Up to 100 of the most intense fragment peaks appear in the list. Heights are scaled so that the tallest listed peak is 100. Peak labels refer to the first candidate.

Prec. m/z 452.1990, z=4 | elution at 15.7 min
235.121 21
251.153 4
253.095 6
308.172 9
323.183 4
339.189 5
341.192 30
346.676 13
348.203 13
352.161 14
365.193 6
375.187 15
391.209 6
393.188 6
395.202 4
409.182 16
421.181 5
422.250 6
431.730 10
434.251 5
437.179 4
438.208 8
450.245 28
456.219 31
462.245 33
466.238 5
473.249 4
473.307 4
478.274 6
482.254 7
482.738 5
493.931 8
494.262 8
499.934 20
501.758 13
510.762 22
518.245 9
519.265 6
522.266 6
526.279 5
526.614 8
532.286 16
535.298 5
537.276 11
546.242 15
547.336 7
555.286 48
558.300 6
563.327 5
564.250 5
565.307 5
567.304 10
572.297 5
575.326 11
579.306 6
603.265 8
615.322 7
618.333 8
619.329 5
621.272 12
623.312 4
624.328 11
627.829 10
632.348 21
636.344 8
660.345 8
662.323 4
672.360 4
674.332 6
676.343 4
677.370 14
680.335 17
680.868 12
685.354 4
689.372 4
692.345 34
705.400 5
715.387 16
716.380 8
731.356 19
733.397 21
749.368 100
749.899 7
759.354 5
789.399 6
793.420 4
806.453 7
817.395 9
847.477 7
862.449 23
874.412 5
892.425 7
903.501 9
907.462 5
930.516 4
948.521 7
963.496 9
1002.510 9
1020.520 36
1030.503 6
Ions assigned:
b8++: 482.738
y5-H2O: 546.242
y5: 564.250
b5: 565.307
b6-H2O: 662.323
b6: 680.335
a7: 789.399
b7: 817.395
Peptide call: HELKGDHFMM[Oxidation]NDGMK
Assignment confidence: tentative, 55%
Competing matches: HELKGDHFM[Oxidation]MNDGMK - speculative, 35%
Too few site-determining ions to place the modification firmly.
Measured neutral mass: 1804.767 Da

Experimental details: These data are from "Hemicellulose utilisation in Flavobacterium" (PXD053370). Sample from Flavobacterium sp. F52. The sample: strain: DSM2064 (UW101); material: whole cells; medium: minimal A medium with glucose. Digest: trypsin. For these measurements the instrument was Orbitrap Fusion.